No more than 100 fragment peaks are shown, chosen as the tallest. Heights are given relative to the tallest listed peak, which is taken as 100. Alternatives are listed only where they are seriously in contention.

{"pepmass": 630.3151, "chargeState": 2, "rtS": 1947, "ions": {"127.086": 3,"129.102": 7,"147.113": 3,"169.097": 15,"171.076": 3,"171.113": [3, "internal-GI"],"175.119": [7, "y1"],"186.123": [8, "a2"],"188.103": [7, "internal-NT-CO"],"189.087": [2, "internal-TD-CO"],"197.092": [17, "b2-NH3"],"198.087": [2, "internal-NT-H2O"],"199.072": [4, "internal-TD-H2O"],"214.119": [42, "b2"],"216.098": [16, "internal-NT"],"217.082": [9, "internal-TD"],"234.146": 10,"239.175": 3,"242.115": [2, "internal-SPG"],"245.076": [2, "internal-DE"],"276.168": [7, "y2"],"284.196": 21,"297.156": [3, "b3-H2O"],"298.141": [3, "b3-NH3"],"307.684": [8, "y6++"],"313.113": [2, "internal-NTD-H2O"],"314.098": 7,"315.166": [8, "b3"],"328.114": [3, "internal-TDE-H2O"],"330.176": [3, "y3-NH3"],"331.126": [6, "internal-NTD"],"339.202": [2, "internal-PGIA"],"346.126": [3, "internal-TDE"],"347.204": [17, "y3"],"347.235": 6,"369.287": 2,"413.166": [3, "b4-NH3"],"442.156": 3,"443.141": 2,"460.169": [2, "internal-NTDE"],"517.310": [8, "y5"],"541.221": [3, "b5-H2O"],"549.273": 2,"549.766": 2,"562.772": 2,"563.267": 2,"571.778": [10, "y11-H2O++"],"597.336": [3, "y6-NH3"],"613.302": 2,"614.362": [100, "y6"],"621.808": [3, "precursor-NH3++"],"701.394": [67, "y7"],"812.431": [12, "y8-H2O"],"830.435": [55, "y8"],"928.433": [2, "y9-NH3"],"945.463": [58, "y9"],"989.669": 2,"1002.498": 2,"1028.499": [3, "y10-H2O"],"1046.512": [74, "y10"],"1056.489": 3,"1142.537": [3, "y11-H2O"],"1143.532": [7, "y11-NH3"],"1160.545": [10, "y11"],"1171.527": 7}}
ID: VNTDESPGIATR [99%]
Modified residues: none
Precursor error: +0.2 ppm
Matched intensity: 85%
Cleavages seen: 10 of 11
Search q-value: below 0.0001
Organism: Solanum lycopersicum
Precursor neutral mass: 1258.616 Da
Residues the ladder does not order: G8-I9

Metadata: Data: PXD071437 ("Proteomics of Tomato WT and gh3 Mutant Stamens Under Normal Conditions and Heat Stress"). Material from Solanum lycopersicum was analysed. Recorded for this sample: strain: Micro-Tom; material: stamens from 10 mm floral buds. Digestion: trypsin. Spectra from Q Exactive.